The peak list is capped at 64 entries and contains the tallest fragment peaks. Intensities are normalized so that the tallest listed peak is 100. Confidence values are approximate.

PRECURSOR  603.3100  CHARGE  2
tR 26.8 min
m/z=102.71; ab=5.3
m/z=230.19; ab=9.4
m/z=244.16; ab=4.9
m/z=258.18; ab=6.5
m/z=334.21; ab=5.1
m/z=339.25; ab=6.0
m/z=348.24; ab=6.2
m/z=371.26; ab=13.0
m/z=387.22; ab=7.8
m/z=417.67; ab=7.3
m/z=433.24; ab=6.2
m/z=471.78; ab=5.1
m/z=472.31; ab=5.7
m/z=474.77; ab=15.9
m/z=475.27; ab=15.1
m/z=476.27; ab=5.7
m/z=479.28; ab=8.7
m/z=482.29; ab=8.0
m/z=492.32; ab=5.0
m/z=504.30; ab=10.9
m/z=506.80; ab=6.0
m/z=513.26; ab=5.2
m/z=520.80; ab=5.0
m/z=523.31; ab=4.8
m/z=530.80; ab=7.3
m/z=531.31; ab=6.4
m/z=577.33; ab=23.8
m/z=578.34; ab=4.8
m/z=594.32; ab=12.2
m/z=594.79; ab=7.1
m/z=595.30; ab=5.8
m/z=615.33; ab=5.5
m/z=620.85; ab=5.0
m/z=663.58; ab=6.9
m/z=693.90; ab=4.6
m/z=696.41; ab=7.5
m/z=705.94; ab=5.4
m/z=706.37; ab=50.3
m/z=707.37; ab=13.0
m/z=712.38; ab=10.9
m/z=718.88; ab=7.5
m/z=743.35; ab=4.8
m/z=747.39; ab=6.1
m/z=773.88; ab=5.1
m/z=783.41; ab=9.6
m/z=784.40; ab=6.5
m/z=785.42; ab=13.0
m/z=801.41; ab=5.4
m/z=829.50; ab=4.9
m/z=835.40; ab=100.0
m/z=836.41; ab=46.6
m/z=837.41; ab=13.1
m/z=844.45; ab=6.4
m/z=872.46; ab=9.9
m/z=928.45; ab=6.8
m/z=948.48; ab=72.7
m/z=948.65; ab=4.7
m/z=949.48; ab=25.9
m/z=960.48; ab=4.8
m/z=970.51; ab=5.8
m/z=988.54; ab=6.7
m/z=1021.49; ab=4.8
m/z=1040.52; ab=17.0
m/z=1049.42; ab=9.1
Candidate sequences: {"SGILEERSPAF": 0.99}
Molecular formula: C53H84N14O18; Monoisotopic mass: 1204.6088 Da; Mass error: -2.8 ppm; Bond coverage: 8 of 10; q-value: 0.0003; Source protein: Cdc42 effector protein 4 (CDC42EP4, Q9H3Q1); Location: 315-325; Species: Homo sapiens; Precursor neutral mass: 1204.605 Da; Cleavage: one end was not made by the enzyme; Stretches of unproven order: S1-G2, P9-A10
Assignments: a3 at 230.19, b3 at 258.18, y3 at 334.21, b4 at 371.26, a5 at 472.31, y8^2 at 474.77, b5-18 at 482.29, y9^2 at 531.31, y5 at 577.33, y5+i at 578.34, parent-18^2 at 594.32, y6 at 706.37, y6+i at 707.37, b7 at 785.42, y7 at 835.40, y7+i at 836.41, a8 at 844.45, b8 at 872.46, y8 at 948.48, b10 at 1040.52

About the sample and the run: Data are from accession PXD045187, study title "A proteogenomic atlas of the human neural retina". Origin (species): Homo sapiens. Recorded for this sample: material: neural retina; clinical group: healthy (no visual impairment). Proteolysis was carried out with chymotrypsin. Instrument of acquisition: timsTOF Pro 2. Low-resolution MS/MS; allow 0.5 m/z on fragment masses.